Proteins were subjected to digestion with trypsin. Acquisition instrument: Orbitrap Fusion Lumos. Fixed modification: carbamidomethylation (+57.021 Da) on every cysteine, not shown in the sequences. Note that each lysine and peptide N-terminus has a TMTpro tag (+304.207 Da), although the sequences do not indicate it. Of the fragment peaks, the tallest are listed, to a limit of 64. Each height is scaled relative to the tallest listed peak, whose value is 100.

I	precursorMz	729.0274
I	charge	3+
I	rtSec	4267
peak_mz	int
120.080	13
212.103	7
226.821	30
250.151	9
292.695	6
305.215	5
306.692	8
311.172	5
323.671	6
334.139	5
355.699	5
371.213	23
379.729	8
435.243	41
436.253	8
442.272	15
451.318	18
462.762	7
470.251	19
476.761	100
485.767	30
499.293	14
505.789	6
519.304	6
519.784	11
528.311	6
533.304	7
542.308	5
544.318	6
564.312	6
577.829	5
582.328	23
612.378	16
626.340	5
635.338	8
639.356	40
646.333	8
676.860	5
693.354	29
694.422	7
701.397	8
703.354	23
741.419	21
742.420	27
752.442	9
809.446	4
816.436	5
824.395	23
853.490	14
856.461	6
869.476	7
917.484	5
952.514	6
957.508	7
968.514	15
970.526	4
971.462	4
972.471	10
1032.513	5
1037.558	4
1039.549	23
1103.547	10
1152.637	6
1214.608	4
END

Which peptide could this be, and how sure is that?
{"MQEMFGEATNPTIAQGR": 0.99}

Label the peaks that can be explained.
  120.080 imm(F)
  305.215 intact tag
  436.253 b1+
  470.251 y9-H2O++
  544.318 y5+
  564.312 b2+
  693.354 b3+
  742.420 y7+
  824.395 b4+
  856.461 y8+
  957.508 y9+
  971.462 b5+
  1214.608 y12+
Likely co-fragmented peptide: HGLEQTIADTLGPGGIM[+15.9949]R/3 at m/z 729.39, with b2+ 499.293, b3+ 612.378, y6+ 646.333, y7+ 703.354, b4+ 741.419, y8+ 816.436, b5+ 869.476, y9+ 917.484, b6+ 970.526, y10+ 1032.513, y11+ 1103.547